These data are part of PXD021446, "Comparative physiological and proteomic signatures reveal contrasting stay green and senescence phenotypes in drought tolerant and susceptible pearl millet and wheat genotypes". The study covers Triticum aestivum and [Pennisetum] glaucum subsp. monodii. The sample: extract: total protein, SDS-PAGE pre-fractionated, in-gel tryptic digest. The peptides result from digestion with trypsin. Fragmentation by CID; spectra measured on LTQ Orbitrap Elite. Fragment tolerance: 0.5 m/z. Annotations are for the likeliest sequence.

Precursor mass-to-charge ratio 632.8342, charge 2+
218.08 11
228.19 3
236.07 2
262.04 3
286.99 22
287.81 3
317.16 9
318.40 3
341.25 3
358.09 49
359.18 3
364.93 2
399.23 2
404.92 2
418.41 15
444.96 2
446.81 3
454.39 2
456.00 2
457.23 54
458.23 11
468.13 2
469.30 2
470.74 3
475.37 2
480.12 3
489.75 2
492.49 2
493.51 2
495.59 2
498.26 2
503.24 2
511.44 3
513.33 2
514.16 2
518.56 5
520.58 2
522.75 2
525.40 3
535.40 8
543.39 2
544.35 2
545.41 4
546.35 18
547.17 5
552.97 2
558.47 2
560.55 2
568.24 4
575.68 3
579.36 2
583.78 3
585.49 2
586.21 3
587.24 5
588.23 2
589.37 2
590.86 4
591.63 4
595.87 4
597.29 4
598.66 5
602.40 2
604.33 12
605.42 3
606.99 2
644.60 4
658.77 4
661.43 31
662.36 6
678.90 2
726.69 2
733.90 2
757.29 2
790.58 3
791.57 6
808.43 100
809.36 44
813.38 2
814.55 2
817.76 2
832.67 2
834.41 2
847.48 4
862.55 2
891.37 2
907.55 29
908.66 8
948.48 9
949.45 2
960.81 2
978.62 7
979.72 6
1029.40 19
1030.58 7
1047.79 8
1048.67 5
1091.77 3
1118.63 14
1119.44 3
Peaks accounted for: y2 = 218.08; y3 = 317.16; y4 = 418.41; y5 = 546.35; y6 = 661.43; y7 = 808.43; y8 = 907.55; y9 = 978.62; y10 = 1091.77; b2 = 286.99; b3 = 358.09; b4 = 457.23; b5 = 604.33; b7 = 847.48; b8 = 948.48; b10 = 1118.63; b9-H2O = 1029.40; b3 iso1 = 359.18; b4 iso1 = 458.23; y5 iso1 = 547.17; b5 iso1 = 605.42; y6 iso1 = 662.36; y7 iso1 = 809.36; y8 iso1 = 908.66; b8 iso1 = 949.45; b10 iso1 = 1119.44
Interpretation: [+42.0106]-MLAVFDQTVAK (prob. 0.99)
Modifications: acetylation on the N-terminus
Formula: C57H93N13O17S
Calculated monoisotopic mass: 1263.6533 Da
Share of listed intensity explained: 70%
Bond coverage: 10 of 10
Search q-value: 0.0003
Neutral mass: 1263.654 Da
Order not shown by the fragments: none